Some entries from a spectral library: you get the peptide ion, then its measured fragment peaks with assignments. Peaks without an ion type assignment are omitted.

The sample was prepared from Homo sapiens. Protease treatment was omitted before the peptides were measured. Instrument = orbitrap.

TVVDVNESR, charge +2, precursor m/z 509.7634
<pre>
    72.0815;38 (imm. V)
    74.0606;24 (a1)
    102.0555;17 (imm. E)
    112.0873;13 (imm. R-NH3)
    173.1289;100 (a2)
    175.1202;30 (y1)
    201.1237;46 (b2)
    604.3035;30 (y5)
    719.3274;41 (y6)
    818.4020;76 (y7)
</pre>
Probability correct: 98%

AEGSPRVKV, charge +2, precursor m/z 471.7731
<pre>
    70.0656;7 (imm. P)
    72.0815;20 (imm. V)
    84.0450;6 (imm. E-H2O)
    84.0814;23 (imm. K-NH3)
    102.0558;11 (imm. E)
    118.0868;6 (y1)
    173.0928;53 (a2)
    201.0875;34 (b2)
    246.1817;3 (y2)
    258.1091;5 (b3)
    299.7079;2 (y5++)
    463.2607;2 (precursor-NH3++)
    481.3261;5 (int PRVK)
    598.4049;28 (y5)
    685.4330;5 (y6)
    724.4501;3 (y7-H2O)
    725.4373;2 (y7-NH3)
    742.4575;100 (y7)
    825.4602;5 (b8)
    853.4921;20 (y8-H2O)
    942.5376;46 (precursor)
</pre>
Probability correct: 99%

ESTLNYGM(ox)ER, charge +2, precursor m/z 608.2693
<pre>
    84.0453;6 (imm. E-H2O)
    86.0974;47 (imm. L/I)
    102.0555;8 (a1)
    175.1196;12 (y1)
    187.1445;19 (int TL-CO)
    189.0871;9 (a2)
    199.0719;16 (b2-H2O)
    215.1397;7 (int TL)
    217.0822;6 (b2)
    228.1349;6 (int LN)
    300.1196;35 (b3-H2O)
    304.1622;6 (y2)
    318.1299;11 (b3)
    329.1810;5 (int TLN)
    413.2040;8 (b4-H2O)
    444.2202;24 (y4-CH4SO)
    491.2307;6 (y8-H2O++)
    508.2188;63 (y4)
    671.2844;67 (y5)
    690.3075;5 (b6-H2O)
    721.3270;70 (y6-CH4SO)
    768.2977;24 (y6-NH3)
    785.3247;100 (y6)
    834.4077;22 (y7-CH4SO)
    881.3898;5 (y7-NH3)
    898.4086;26 (y7)
    935.4605;13 (y8-CH4SO)
    999.4569;13 (y8)
</pre>
Probability correct: 99%

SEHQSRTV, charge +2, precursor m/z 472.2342
<pre>
    72.0817;3 (imm. V)
    110.0719;52 (imm. H)
    189.0876;16 (a2)
    217.0820;6 (b2)
    266.1254;5 (int HQ)
    336.1299;8 (b3-H2O)
    354.1429;10 (b3)
    363.1680;3 (b6++)
    462.2620;9 (y4)
    590.3245;22 (y5)
    709.3701;4 (y6-H2O)
    727.3820;100 (y6)
</pre>
Probability correct: 98%

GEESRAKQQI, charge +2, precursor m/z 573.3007
<pre>
    84.0452;11 (imm. E-H2O)
    84.0818;10 (imm. K-NH3)
    86.0974;10 (imm. L/I)
    101.0715;25 (imm. Q)
    102.0560;10 (imm. E)
    159.0768;33 (a2)
    187.0720;46 (b2)
    242.1508;33 (y2-H2O)
    243.1337;29 (y2-NH3)
    260.1613;14 (y2)
    370.2100;13 (y3-H2O)
    371.1932;9 (y3-NH3)
    498.7466;9 (b9-H2O++)
    559.2494;16 (b5)
    564.2942;10 (precursor-H2O++)
    630.2850;16 (b6)
    758.3815;73 (b7)
    830.4841;26 (y7)
    868.4353;53 (b8-H2O)
    869.4130;18 (b8-NH3)
    886.4376;100 (b8)
    959.5302;27 (y8)
    997.4744;33 (b9-NH3)
    1014.5042;54 (b9)
</pre>
Probability correct: 99%